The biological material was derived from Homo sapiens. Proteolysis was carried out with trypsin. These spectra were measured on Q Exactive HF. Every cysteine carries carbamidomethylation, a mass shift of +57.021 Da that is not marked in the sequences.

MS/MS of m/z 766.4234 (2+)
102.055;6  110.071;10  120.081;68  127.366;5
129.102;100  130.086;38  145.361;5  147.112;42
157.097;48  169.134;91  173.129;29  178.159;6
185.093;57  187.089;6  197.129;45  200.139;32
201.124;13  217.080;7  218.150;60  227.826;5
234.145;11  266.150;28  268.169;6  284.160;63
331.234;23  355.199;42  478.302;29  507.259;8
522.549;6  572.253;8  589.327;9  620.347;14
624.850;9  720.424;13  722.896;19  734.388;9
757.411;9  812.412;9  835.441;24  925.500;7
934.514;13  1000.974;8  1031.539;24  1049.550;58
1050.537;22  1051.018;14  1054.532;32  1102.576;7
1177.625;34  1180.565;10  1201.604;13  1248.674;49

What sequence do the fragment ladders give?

In neutral form, the 2+ precursor at m/z 766.4234 has a mass of 1530.832 Da.

Start at 19.018 (water plus a proton) and follow the y series from the C-terminus:
y1 147.112: +128.094 = K
y2 218.150: +71.038 = A
y3 331.234: +113.084 = L/I
y4 478.302: +147.068 = F
y6 720.424: +242.122 = tentatively E + L/I, or K + N, order unknown
y7 835.441: +115.017 = D
y8 934.514: +99.073 = V
y9 1049.550: +115.036 = D
y11 1248.674: +199.124 = tentatively A + K, order unknown
Last y ion to MH+: 283.17 = an unresolved gap

b ladder, starting at 1.007 for a proton, read from the N-terminus:
b2 185.093: +184.086 = tentatively P + S, order unknown
b3 284.160: +99.067 = V
b4 355.199: +71.039 = A
b? 812.412: +457.213 = an unresolved gap
b? 925.500: +113.088 = L/I
b? 1054.532: +129.032 = E
b? 1201.604: +147.072 = F
What is left from the last b ion to MH+ less water: 312.22 = an unresolved gap

b 355.199 plus y 1049.550 differs from the neutral mass plus two protons by 128.10 = K

Combined: <184.086>VAKDVDLEFLAK. These steps give only the mass of each gap. Each L may be isoleucine.

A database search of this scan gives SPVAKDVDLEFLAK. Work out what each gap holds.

184.086: SP, 184.085 by calculation
The whole peptide comes to 1530.829 Da, against 1530.832 measured.

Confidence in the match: 99%
Peak identities: [(102.06, "Imm-E"), (120.08, "Imm-F"), (129.10, "y1-H2O"), (130.09, "y1-NH3"), (147.11, "y1"), (157.10, "a2"), (169.13, "internal PV-CO"), (185.09, "b2"), (197.13, "internal PV"), (200.14, "y2-H2O"), (201.12, "y2-NH3"), (218.15, "y2"), (266.15, "b3-H2O"), (284.16, "b3"), (331.23, "y3"), (355.20, "b4"), (478.30, "y4"), (589.33, "y10²⁺"), (624.85, "y11²⁺"), (720.42, "y6"), (722.90, "y13²⁺"), (757.41, "parent-H2O²⁺"), (812.41, "b8"), (835.44, "y7"), (925.50, "b9"), (934.51, "y8"), (1031.54, "y9-H2O"), (1049.55, "y9"), (1054.53, "b10"), (1177.63, "y10"), (1201.60, "b11"), (1248.67, "y11")]